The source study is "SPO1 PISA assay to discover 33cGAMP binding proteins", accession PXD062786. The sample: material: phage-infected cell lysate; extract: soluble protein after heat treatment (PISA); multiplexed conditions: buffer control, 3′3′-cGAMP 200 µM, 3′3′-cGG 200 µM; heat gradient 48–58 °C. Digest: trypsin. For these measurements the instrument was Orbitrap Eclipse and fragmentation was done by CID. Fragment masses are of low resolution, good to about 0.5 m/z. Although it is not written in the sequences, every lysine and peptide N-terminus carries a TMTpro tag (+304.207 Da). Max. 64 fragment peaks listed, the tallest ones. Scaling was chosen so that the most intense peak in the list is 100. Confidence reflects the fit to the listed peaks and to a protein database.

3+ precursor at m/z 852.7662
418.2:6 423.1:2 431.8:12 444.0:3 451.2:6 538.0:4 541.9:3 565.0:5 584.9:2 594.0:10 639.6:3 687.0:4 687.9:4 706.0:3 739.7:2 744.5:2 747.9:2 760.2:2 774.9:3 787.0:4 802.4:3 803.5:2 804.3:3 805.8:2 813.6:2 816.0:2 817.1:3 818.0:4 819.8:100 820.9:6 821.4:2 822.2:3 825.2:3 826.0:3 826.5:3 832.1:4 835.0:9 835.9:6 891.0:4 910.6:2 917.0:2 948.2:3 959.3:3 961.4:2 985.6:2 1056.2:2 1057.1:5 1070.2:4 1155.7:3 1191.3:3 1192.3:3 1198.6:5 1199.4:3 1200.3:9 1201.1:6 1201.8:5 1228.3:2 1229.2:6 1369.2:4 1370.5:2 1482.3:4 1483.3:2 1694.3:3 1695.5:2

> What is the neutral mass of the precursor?
Neutral mass = 3 × (m/z − 1.00728) = 2555.277 Da.

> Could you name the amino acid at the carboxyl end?
R = arginine.

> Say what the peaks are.
444.0 y3, 774.9 y6, 431.8 y7^2, 594.0 y10^2, 687.0 y12^2, 825.2 y14^2, 418.2 b1, 565.0 b2, 1482.3 b11, 1191.3 b19^2, 1056.2 y9-18, 832.1 b5-18, 1483.3 b11 13C

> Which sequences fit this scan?
LFLGDGFEGEIPDSSEDLRR [high]